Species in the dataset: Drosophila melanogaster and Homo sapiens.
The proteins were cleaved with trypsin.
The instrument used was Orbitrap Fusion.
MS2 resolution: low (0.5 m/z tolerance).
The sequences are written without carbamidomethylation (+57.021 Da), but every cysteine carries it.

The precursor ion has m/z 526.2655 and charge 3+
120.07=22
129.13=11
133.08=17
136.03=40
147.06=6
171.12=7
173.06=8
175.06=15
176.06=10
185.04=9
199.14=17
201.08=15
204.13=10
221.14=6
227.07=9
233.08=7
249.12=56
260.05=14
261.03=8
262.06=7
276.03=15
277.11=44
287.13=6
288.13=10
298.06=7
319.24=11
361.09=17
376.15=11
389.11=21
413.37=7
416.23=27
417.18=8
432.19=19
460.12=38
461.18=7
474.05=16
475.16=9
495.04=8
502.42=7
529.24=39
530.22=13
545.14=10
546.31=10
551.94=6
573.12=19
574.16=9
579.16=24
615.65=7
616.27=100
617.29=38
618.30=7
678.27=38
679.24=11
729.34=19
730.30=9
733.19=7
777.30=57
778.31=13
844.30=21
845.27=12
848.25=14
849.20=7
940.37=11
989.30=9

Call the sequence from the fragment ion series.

Charge 3+ and m/z 526.2655 put the neutral mass of the precursor at 1575.775 Da.

For the y series, read from the C-terminus and start from water plus a proton (19.018):
y1 175.06: +156.04 = R
y2 288.13: +113.07 = L/I
y3 416.23: +128.10 = K/Q
y4 529.24: +113.01 = L/I
y5 616.27: +87.03 = S
y6 729.34: +113.07 = L/I
y7 844.30: +114.96 = D
From the final y ion to the full peptide (MH+): 732.48 = residues not identified by this step

Reading the b ions from the N-terminus, with a proton (1.007) as the start:
b2 260.05: +259.04 = possibly C(+57.02) + V, or K/Q + M (order not shown)
b3 389.11: +129.06 = E
b4 460.12: +71.01 = A
b5 573.12: +113.00 = L/I
b6 733.19: +160.07 = C(+57.02)
b7 848.25: +115.06 = D

The steps fix {259.04}EALCDLSL(K/Q)LR, where a mass stands for residues that they leave open. I and L are not distinguished.

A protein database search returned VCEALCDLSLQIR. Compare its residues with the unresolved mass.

VC[+57.0215] accounts for the 259.04 gap (calc. 259.099).
The whole peptide comes to 1575.775 Da, against 1575.775 measured.

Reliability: 99%
Annotated peaks:
175.06  y1
260.05  b2
287.13  b5++
288.13  y2
361.09  a3
389.11  b3
416.23  y3
417.18  y3 isotope
460.12  b4
461.18  b4 isotope
529.24  y4
530.22  y4 isotope
573.12  b5
574.16  b5 isotope
616.27  y5
617.29  y5 isotope
729.34  y6
730.30  y6 isotope
733.19  b6
844.30  y7
845.27  y7 isotope
848.25  b7
849.20  b7 isotope